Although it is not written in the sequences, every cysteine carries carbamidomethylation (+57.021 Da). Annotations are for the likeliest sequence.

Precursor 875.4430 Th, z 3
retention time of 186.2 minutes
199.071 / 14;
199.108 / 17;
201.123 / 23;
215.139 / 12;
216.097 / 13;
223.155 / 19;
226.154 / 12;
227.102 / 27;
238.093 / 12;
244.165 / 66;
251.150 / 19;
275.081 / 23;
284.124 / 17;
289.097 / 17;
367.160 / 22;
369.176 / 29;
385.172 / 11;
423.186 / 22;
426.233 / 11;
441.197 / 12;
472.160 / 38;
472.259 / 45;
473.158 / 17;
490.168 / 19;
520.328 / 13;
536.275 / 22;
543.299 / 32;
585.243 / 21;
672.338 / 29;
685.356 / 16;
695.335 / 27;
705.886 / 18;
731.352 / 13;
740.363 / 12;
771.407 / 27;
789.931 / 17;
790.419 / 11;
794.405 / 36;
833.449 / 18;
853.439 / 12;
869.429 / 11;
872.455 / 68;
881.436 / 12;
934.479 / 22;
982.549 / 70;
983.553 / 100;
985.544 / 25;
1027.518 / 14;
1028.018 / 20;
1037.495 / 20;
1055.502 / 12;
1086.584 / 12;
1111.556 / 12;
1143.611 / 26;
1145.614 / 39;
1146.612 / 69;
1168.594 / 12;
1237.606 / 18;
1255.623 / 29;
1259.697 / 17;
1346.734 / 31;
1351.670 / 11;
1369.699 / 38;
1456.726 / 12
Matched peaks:
  244.165 y2 +PK
  472.259 y4 +PM
  543.299 y5 +A
  672.338 y6 +E
  771.407 y7 +V
  872.455 y8 +T
  985.544 y9 +L
  1086.584 y10 +T
  1143.611 y11 +G
  1369.699 y13 +PE
  685.356 y13++
  1456.726 y14 +S
  369.176 b4
  695.335 b7 +PTQ
  794.405 b8 +V
  881.436 b9 +S
  1055.502 b11 +SS
  1168.594 b12 +L
  1255.623 b13 +S
  1037.495 b11-H2O
  1237.606 b13-H2O
  226.154 a3
  853.439 a9
  199.108 int PT
  201.123 int SL
  215.139 int TL
  227.102 int PE
  284.124 int PEG
  385.172 int PEGT
  426.233 int PTQV
Sequences that fit:
- PGVDPTQVSSSLSPEGTLTVEAPMPK (confident, 99%)
Modifications: none | Elemental formula: C113H186N28O41S | Matched intensity: 47% | Backbone bonds with an ion: 16 of 25 | Source protein: Heat shock protein beta-1 (HSPB1, P04792) | Protein's organism: Homo sapiens | Residues whose order the peaks leave open: P1-D4, P5-Q7, P14-E15, P23-M24, P25-K26

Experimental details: The sample derives from Homo sapiens. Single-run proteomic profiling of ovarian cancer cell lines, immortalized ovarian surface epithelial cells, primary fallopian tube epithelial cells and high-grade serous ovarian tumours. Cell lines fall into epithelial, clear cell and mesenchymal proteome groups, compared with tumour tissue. Sample details: material: cell line; strain: OVKATE. The method of fragmentation was HCD.